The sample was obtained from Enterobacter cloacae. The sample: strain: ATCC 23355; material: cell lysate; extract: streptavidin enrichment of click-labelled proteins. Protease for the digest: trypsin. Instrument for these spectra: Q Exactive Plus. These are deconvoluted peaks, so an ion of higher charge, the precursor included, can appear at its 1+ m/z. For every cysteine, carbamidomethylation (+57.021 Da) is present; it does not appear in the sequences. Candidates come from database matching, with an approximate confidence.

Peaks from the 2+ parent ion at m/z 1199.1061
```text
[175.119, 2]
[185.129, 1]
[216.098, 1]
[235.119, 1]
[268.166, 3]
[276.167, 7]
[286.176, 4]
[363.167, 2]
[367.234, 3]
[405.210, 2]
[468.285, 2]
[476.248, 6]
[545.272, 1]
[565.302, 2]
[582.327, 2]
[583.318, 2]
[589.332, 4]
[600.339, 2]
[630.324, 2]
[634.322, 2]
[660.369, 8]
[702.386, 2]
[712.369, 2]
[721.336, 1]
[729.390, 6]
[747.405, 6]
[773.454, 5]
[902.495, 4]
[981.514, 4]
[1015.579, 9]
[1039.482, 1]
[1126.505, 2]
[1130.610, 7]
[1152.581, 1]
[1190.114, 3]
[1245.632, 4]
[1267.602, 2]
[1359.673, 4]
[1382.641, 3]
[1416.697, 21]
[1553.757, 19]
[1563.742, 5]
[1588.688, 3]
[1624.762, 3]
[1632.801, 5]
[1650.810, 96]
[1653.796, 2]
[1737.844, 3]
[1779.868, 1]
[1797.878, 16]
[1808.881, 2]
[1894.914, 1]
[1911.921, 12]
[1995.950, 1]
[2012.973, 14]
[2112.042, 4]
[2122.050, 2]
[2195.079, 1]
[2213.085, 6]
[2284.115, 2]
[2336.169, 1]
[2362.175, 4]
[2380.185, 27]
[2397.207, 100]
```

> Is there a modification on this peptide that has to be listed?
Modifications to report: none.

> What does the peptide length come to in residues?
22 residues.

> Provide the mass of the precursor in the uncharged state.
2396.198 Da, where the mass equals 2 times (m/z − 1.00728).

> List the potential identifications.
IATVTNFPHGNDDIEIALAETR [near certain]

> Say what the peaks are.
2397.207 parent, 1650.810 y15, 1416.697 y13, 1553.757 y14, 1797.878 y16, 2012.973 y18, 1911.921 y17, 1015.579 y9, 660.369 y6, 1130.610 y10, 276.167 y2, 2213.085 y20, 747.405 b7, 729.390 b7-H2O, 476.248 y4, 773.454 y7, 1632.801 y15-H2O, 2112.042 y19, 1359.673 y12, 1245.632 y11, 981.514 b9, 902.495 y8, 589.332 y5, 286.176 b3, 1737.844 b16, 1382.641 b13, 268.166 b3-H2O, 1624.762 b15, 367.234 b4-H2O, 1808.881 b17, 1267.602 b12, 2284.115 y21, 468.285 b5-H2O, 2122.050 b20, 405.210 y3, 363.167 int. TNF, 175.119 y1, 600.339 b6, 582.327 b6-H2O, 235.119 int. PH, 1779.868 y16-H2O, 185.129 b2, 1152.581 b11, 2195.079 y20-H2O, 1995.950 y18-NH3, 216.098 int. TN

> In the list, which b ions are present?
b2, b3, b6, b7, b9, b11, b12, b13, b15, b16, b17 and b20.

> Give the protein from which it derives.
Deoxyribose-phosphate aldolase (deoC, A0A6S5K3D7), residues 111 to 132.